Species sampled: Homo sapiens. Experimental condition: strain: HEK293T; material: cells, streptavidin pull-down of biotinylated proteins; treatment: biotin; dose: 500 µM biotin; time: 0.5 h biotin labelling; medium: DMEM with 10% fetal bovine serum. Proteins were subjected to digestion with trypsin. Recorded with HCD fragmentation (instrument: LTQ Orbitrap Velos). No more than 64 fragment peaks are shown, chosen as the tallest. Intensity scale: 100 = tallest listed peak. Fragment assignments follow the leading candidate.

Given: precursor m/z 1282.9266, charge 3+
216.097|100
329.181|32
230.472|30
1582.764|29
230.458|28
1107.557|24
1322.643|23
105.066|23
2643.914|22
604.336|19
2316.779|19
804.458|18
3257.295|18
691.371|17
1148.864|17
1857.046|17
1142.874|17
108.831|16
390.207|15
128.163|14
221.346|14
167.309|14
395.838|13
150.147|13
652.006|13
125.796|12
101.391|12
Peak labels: b2 (216.097); b3 (329.181); y15 (1582.764); y11 (1107.557); y13 (1322.643); y6 (604.336); y8 (804.458); y7 (691.371); y4 (390.207)
Proposed peptide: SQLQGPSSSEYWKEWPSAESPYSQSSELSLTGASR [0.90]
Precursor error: -2.0 ppm
Bond coverage: 9 of 34
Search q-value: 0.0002
Order not fixed by the main ion series: S1-Q2, Q4-S20, P21-Y22, S23-Q24, S25-E27, L30-T31, G32-R35